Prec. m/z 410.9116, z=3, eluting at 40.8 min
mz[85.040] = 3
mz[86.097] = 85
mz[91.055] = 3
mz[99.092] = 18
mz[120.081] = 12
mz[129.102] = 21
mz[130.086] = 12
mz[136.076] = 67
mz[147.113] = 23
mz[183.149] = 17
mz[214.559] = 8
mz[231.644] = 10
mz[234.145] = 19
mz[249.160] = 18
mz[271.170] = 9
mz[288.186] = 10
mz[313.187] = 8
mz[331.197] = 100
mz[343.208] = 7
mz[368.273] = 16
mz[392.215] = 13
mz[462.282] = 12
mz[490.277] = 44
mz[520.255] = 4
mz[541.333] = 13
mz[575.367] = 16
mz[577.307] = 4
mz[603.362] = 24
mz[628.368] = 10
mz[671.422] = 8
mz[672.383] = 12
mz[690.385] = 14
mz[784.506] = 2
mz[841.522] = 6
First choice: VRSFISPIPSK (prob. 99%)
Modified residues: none; Cleavages seen: 7 of 10; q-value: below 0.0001; Precursor neutral mass: 1229.713 Da
Fragment annotation:
86.097: imm L/I
120.081: b2-NH3++
129.102: y1-H2O+
130.086: y1-NH3+
147.113: y1+
234.145: y2+
271.170: y5++
313.187: y3-H2O+
331.197: y3+
343.208: b3+
462.282: a4+
490.277: b4+
541.333: y5+
575.367: a5+
603.362: b5+
628.368: y6+
672.383: b6-H2O+
690.385: b6+

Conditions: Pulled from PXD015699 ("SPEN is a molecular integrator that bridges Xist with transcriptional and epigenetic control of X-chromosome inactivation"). The sample derives from Mus musculus. Sample conditions: material: nuclear extract; extract: GFP-trap immunoprecipitate. Protease for the digest: trypsin. The peptide ions were fragmented by HCD; the mass spectrometer was Q Exactive HF-X.